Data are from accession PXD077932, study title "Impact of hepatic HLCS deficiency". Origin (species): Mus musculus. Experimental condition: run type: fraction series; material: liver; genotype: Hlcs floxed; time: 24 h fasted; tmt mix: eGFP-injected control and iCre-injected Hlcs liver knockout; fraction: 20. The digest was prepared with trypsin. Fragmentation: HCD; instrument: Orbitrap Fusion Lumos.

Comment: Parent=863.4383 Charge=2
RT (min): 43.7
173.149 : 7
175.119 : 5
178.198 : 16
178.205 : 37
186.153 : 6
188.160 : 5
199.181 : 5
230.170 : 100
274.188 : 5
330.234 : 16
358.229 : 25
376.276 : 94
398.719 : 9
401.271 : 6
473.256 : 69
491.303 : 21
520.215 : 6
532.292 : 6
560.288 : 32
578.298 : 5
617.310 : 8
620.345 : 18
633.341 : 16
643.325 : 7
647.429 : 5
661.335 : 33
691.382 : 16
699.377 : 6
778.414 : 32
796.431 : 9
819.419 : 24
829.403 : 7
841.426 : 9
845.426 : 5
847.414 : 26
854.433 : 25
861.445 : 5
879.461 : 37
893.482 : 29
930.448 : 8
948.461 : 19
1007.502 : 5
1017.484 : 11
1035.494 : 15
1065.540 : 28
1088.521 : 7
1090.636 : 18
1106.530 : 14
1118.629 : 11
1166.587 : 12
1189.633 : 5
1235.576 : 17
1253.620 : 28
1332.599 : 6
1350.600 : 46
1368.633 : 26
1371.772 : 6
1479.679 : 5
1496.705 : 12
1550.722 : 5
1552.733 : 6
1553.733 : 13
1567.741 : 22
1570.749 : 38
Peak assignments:
  376.276 y1
  491.303 y2
  620.345 y3
  691.382 y4
  778.414 y5
  879.461 y6
  1065.540 y7
  1166.587 y8
  1253.620 y9
  358.229 b1
  473.256 b2
  560.288 b3
  661.335 b4
  847.414 b5
  948.461 b6
  1035.494 b7
  1106.530 b8
  1235.576 b9
  1350.600 b10
  861.445 y6-H2O
  643.325 b4-H2O
  829.403 b5-H2O
  930.448 b6-H2O
  1017.484 b7-H2O
  1088.521 b8-H2O
  1332.599 b10-H2O
  330.234 a1
  532.292 a3
  633.341 a4
  819.419 a5
  1007.502 a7
  854.433 prec-H2O++
  230.170 intact tag
Suggested sequence: (tmt)-QDSTWTSAEDK(tmt)
Conf.: firm, 99%
Calculated monoisotopic mass: 1724.8623 Da; Precursor mass error: -0.1 ppm; Intensity explained: 71%; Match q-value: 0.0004; Source protein: Complement component receptor 1-like protein (Cr1l, Q64735); Position in protein: 130-140; Neutral mass: 1724.862 Da